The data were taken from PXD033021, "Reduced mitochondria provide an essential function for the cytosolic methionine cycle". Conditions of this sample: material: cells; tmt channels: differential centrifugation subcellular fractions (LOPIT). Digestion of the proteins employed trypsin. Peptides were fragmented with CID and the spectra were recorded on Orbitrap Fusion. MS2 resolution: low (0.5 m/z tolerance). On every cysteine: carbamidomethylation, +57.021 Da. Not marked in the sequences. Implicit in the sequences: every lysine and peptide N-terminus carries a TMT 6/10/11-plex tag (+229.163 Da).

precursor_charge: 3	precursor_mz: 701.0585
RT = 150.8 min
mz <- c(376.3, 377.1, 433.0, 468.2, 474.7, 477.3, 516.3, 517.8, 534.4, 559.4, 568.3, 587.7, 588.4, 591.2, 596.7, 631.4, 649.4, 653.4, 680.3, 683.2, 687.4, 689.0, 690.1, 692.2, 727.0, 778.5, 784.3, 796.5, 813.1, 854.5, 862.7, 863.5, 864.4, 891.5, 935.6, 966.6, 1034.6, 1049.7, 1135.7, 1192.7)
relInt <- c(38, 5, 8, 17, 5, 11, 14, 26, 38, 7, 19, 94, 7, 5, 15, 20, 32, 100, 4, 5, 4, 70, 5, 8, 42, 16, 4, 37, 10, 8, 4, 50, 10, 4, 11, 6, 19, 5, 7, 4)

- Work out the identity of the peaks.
  y1 376.3, y2 477.3, y3 534.4, y4 649.4, y5 796.5, y7 966.6, b6²⁺ 433.0, b7 935.6, b7²⁺ 468.2, b8 1034.6, b8²⁺ 517.8, b9 1135.7, b9²⁺ 568.3, b10 1192.7, b10²⁺ 596.7, b11²⁺ 653.4, b12²⁺ 727.0, b14²⁺ 813.1, b15²⁺ 863.5, y3-H2O 516.3, y4-H2O 631.4, y5-H2O 778.5, y6-H2O 891.5, y8-H2O 1049.7, b9-H2O²⁺ 559.4, b10-H2O²⁺ 587.7, b15-H2O²⁺ 854.5, y1 iso1 377.1

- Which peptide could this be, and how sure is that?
  YTALDAAVTGLFDGTK
Match confidence: firm